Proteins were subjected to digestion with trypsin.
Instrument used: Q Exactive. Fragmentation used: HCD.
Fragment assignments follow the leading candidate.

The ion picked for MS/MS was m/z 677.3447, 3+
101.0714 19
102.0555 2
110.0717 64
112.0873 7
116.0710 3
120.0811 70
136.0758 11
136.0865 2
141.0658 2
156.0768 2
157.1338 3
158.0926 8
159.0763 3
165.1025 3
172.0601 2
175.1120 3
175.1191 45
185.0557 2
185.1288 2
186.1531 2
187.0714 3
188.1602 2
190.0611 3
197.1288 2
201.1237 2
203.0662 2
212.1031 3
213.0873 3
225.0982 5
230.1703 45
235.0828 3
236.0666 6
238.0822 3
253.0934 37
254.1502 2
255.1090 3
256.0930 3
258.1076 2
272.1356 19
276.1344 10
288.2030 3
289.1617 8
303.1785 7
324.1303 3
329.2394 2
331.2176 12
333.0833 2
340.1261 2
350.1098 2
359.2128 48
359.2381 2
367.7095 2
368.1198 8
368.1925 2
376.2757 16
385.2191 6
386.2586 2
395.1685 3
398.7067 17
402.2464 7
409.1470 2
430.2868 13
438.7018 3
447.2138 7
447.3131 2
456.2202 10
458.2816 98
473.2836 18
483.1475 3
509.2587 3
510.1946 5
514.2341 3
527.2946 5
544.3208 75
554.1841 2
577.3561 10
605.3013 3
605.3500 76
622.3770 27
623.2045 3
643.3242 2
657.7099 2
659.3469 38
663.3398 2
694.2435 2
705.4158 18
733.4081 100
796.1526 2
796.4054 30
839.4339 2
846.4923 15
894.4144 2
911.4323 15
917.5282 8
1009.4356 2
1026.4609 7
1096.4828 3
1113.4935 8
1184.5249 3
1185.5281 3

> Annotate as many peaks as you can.
175.12: y1, 289.16: y2, 402.25: y3, 473.28: y4, 544.32: y5, 659.35: y6, 796.41: y7, 398.71: y7(2+), 911.43: y8, 456.22: y8(2+), 1026.46: y9, 1113.49: y10, 1184.52: y11, 359.21: b1, 458.28: b2, 605.35: b3, 733.41: b4, 846.49: b5, 917.53: b6, 158.09: y1-17, 272.14: y2-17, 385.22: y3-17, 527.29: y5-17, 894.41: y8-17, 447.21: y8-18(2+), 1009.44: y9-17, 331.22: a1, 430.29: a2, 577.36: a3, 705.42: a4, 141.07: int. AS-18, 157.13: int. IA-28, 159.08: int. AS, 185.06: int. SN[+0.9840]-18, 185.13: int. IA, 187.07: int. DA, 203.07: int. SN[+0.9840], 225.10: int. DH-28, 253.09: int. DH, 258.11: int. DAA, 276.13: int. FQ, 324.13: int. HDA, 368.12: int. N[+0.9840]DH, 395.17: int. HDAA, 483.15: int. N[+0.9840]DHD, 101.07: imm. Q, 102.06: imm. E, 110.07: imm. H, 112.09: imm. R-17, 120.08: imm. F, 230.17: tag ion, 1185.53: y11 iso1

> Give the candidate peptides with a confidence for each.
{"[+229.1629]-EVFQIASN[+0.9840]DHDAAINR": 0.99}